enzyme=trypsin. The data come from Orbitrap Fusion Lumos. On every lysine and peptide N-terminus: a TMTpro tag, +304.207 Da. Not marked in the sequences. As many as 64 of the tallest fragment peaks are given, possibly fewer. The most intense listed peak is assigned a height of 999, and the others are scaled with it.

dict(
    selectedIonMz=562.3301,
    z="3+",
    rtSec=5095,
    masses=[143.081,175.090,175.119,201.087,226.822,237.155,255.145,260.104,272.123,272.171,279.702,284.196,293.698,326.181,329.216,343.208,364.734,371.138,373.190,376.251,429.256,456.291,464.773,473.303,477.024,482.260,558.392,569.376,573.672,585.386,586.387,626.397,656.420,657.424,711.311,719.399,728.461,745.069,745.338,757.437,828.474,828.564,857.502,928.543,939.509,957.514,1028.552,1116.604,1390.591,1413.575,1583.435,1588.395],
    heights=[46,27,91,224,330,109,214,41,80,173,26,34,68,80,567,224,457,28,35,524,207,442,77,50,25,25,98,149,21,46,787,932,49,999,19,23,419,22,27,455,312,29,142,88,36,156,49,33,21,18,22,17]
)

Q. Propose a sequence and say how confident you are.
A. {"APLAAEAMGIIAPR": "confident, 99%"}

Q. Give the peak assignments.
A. 657.424 b4, 626.397 y6, 586.387 b3, 376.251 b1, 757.437 y7, 456.291 y4, 728.461 b5, 828.474 y8, 343.208 y3, 201.087 int. AE, 255.145 y2-NH3, 272.171 y2, 957.514 y9, 569.376 y5, 857.502 b6, 558.392 a3, 175.119 y1, 928.543 b7, 326.181 y3-NH3, 272.123 int. AAE, 473.303 b2, 1028.552 y10, 143.081 int. AA, 260.104 int. AMG, 939.509 y9-H2O, 373.190 int. AMGI, 284.196 int. GII, 1116.604 b9, 482.260 int. PLAAE